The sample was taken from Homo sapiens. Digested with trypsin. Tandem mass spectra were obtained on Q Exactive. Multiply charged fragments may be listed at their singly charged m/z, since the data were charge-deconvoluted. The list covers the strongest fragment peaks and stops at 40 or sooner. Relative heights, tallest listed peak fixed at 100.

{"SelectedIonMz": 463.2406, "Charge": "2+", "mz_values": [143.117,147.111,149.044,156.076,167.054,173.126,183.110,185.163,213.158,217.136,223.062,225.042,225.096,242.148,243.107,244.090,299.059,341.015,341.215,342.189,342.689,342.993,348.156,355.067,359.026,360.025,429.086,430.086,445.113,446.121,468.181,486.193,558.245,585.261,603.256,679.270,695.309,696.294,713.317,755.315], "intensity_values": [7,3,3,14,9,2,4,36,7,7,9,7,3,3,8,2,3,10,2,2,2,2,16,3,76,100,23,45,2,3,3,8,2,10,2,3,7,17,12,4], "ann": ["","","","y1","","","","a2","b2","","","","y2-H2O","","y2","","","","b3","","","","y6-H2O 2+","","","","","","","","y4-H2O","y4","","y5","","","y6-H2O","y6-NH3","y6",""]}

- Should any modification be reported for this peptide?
  No reportable modification.

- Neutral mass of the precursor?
  924.467 Da, i.e. (m/z − 1.00728) × 2.

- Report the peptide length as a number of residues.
  Number of residues: 8.

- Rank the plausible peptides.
  VIQVENSH
Confidence in the match: confident, 99%